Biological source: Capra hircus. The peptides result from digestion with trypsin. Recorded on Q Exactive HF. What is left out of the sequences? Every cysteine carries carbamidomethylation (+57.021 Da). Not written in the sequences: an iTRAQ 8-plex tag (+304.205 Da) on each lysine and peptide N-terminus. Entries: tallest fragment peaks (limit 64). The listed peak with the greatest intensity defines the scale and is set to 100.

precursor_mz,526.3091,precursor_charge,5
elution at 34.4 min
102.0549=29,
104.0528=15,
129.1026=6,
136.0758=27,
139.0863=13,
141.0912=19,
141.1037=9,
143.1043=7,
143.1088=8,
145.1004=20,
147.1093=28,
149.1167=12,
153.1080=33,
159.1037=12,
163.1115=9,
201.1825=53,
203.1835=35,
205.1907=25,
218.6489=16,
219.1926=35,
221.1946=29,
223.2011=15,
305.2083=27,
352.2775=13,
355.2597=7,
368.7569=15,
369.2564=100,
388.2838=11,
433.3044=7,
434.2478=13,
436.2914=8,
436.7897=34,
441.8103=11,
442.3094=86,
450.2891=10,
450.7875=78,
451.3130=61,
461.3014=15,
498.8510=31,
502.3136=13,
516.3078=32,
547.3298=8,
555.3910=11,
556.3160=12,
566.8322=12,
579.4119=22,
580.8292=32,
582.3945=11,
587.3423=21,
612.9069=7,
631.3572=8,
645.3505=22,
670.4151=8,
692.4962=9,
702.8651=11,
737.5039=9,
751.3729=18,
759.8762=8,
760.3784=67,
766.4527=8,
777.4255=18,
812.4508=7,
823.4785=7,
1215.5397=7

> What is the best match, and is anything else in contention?
KYMEENDLLKK - 0.90

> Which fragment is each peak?
451.3130 [y(1)]; 442.3094 [y(2)(2+)]; 498.8510 [y(3)(2+)]; 555.3910 [y(4)(2+)]; 612.9069 [y(5)(2+)]; 737.5039 [b(1)]; 369.2564 [b(1)(2+)]; 450.7875 [b(2)(2+)]; 516.3078 [b(3)(2+)]; 580.8292 [b(4)(2+)]; 645.3505 [b(5)(2+)]; 759.8762 [b(7)(2+)]; 433.3044 [y(1)-H2O]; 751.3729 [b(7)-NH3(2+)]; 102.0549 [E immonium]; 104.0528 [M immonium]; 136.0758 [Y immonium]; 305.2083 [tag ion]

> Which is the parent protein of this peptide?
B-cell receptor-associated protein (BCAP31, A0A452EDE0), residues 149 to 159; the same sequence is also encoded elsewhere (other genes: 1).

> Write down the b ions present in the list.
b1, b2, b3, b4, b5 and b7.